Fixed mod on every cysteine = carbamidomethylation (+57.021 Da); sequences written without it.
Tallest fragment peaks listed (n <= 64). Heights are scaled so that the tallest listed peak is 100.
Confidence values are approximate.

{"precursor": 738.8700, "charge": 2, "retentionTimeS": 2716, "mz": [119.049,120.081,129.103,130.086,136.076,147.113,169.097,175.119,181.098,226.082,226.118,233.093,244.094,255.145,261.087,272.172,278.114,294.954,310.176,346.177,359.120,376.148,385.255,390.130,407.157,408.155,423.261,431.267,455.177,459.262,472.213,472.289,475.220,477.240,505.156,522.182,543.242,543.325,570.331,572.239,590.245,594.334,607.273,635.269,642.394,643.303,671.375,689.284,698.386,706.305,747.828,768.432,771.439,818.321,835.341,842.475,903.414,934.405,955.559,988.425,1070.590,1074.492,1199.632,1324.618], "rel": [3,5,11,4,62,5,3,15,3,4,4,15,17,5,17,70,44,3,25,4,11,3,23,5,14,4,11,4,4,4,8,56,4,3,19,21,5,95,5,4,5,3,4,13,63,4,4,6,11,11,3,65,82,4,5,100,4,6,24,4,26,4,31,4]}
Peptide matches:
1. YNEDLAEVASLPR: very strong, 99%
Mods: none | Theoretical neutral mass: 1475.7256 Da | Mass error: -0.1 ppm | Taxon: Homo sapiens | Order not fixed by the main ion series: Y1-N2
Peak annotations:
  136.08 imm Y
  175.12 y1
  226.08 int(NE-H2O)
  244.09 int(NE)
  255.15 y2-NH3
  261.09 b2-NH3
  272.17 y2
  278.11 b2
  359.12 int(NED)
  385.26 y3
  390.13 b3-NH3
  407.16 b3
  472.29 y4
  505.16 b4-NH3
  522.18 b4
  543.33 y5
  607.27 a5
  635.27 b5
  642.39 y6
  689.28 b6-NH3
  706.31 b6
  771.44 y7
  818.32 b7-NH3
  835.34 b7
  842.48 y8
  955.56 y9
  988.43 b9-NH3
  1070.59 y10
  1199.63 y11

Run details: Sample organism: Homo sapiens. How were the ions fragmented? By HCD.